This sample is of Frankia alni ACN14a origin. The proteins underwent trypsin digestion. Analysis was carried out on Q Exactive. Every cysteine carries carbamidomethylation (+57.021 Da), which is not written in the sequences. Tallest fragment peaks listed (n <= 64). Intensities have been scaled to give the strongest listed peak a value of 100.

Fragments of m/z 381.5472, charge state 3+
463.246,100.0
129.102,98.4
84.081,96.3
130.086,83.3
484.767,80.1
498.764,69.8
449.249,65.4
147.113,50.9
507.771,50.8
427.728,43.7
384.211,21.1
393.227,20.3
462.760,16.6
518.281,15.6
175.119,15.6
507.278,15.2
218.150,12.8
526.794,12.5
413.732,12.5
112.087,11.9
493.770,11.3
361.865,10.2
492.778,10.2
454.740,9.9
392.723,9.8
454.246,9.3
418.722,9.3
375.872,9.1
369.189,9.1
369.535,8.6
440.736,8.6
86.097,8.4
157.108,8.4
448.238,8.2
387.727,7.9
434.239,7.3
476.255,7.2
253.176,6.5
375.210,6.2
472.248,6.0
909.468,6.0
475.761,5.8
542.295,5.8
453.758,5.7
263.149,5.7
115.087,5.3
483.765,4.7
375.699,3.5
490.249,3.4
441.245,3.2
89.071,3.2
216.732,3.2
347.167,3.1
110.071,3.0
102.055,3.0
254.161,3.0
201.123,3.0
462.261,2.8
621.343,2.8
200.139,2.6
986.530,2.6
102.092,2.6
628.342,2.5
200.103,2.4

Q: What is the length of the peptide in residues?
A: It has 10 residues.

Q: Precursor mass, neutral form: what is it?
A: 1141.620 Da [(m/z − 1.00728) × 3].

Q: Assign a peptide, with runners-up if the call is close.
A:
- RPDRLESAAK: confident, 99%

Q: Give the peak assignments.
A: {"b8(2+)": 463.246, "y1-H2O": 129.102, "K-NH3 immonium": 84.081, "y1-NH3": 130.086, "b9(2+)": 498.764, "y1": 147.113, "b7(2+)": 427.728, "b6(2+)": 384.211, "b4-H2O": 507.278, "y2": 218.150, "R-NH3 immonium": 112.087, "y9(2+)": 493.770, "b8-H2O(2+)": 454.246, "b7-H2O(2+)": 418.722, "parent-NH3(3+)": 375.872, "b3": 369.189, "L/I immonium": 86.097, "y7(2+)": 387.727, "b6-H2O(2+)": 375.210, "b4(2+)": 263.149, "b6-NH3(2+)": 375.699, "b9-NH3(2+)": 490.249, "E immonium": 102.055, "b2": 254.161, "y2-NH3": 201.123, "b5-NH3": 621.343, "y2-H2O": 200.139, "y9": 986.530}

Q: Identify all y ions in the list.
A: y1, y2, y7 and y9.